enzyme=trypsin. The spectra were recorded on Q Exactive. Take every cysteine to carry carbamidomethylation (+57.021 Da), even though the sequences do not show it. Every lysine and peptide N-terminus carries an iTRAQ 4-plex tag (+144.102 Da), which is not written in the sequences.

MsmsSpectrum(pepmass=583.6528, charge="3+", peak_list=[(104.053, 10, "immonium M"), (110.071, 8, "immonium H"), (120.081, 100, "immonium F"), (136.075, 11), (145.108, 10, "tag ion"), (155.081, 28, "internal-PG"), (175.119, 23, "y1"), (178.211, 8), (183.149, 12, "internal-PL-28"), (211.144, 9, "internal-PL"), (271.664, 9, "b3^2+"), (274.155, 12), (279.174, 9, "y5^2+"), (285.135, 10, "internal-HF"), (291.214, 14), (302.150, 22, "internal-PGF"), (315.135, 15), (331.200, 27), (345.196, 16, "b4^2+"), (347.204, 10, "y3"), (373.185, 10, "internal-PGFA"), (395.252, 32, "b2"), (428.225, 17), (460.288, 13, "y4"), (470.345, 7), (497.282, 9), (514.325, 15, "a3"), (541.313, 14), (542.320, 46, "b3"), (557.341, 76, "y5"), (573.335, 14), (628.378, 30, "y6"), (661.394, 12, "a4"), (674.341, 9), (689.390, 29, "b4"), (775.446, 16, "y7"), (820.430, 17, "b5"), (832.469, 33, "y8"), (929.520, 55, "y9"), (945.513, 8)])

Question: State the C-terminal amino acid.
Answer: Arginine, symbol R.

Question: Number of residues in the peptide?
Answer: Residue count: 14.

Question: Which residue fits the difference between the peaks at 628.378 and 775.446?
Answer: Spacing 147.068 -> phenylalanine (F), residue mass 147.068.

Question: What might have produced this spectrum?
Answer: LHFFMPGFAPLTAR (confidence 99%)

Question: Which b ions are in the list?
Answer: b2, b3, b4 and b5.

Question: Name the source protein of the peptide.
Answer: Tubulin beta-3 chain (Tubb3, Q9ERD7), residues 263 to 276 (shared; other genes: 1).

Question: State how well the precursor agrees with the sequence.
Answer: +0.7 ppm, based on a calculated m/z of 583.6524.

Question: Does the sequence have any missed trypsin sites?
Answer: None.